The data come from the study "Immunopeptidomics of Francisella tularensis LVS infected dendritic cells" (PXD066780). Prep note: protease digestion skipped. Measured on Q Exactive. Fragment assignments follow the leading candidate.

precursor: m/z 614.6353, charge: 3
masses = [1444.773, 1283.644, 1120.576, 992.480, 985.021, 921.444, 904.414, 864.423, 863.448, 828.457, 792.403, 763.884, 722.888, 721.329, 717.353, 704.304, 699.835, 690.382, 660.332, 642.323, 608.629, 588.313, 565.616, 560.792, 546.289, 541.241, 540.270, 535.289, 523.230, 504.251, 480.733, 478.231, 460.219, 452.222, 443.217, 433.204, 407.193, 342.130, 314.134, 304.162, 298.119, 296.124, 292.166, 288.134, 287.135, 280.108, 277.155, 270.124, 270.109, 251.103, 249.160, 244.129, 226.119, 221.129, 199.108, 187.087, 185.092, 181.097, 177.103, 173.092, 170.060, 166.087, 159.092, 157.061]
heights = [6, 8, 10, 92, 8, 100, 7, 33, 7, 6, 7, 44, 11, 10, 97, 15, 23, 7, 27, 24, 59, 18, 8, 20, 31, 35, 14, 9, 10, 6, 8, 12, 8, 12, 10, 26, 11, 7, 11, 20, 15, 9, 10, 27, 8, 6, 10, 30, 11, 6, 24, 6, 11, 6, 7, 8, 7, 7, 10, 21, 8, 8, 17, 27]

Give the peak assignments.
304.16: y2; 433.20: y3; 546.29: y4; 660.33: y5; 717.35: y6; 864.42: y7; 992.48: y9; 1120.58: y10; 560.79: y10^2; 1283.64: y11; 642.32: y11^2; 699.84: y12^2; 763.88: y13^2; 921.44: b7; 287.14: y2-17; 298.12: b2-18; 541.24: b4-18; 704.30: b5-18; 904.41: b7-17; 452.22: b7-18^2; 480.73: b8-18^2; 288.13: a2; 608.63: precursor-18^3; 244.13: int. KD; 292.17: int. YK; 407.19: int. KDY; 478.23: int. DYKA; 535.29: int. KDYK; 159.09: imm(W)

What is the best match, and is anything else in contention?
EWKDYKAGFGNLERE
Posterior probability: 0.99